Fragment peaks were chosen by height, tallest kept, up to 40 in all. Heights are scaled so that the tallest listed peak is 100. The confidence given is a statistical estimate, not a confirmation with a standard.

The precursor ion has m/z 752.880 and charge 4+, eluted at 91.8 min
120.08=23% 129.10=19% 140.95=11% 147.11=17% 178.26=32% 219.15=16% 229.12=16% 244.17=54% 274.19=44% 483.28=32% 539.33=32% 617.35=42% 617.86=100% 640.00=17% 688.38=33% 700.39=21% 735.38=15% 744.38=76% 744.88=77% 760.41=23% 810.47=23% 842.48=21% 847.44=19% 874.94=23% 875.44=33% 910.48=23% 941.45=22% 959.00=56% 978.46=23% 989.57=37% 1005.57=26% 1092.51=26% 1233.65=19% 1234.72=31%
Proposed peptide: ADLNKAFSMNPAFQTSHTFSIGSQALPK 90%
Molecular formula: C134H206N36O41S
Matched intensity: 36%
Cleavages seen: 9 of 27
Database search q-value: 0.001
Observed mass: 3007.491 Da
Identified fragments: 120.08 [F immonium], 129.10 [y(1)-H2O], 147.11 [y(1)], 244.17 [y(2)], 539.33 [y(5)-NH3], 700.39 [y(7)], 760.41 [b(7)], 847.44 [b(8)], 874.94 [y(16) 2+], 875.44 [y(16) 2+ M+1], 910.48 [y(17) 2+], 959.00 [y(18) 2+], 978.46 [b(9)], 1092.51 [b(10)]

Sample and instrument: Conditions of this sample: organism: Saccharomyces cerevisiae. The enzyme used for digestion was trypsin. Fragmented using HCD.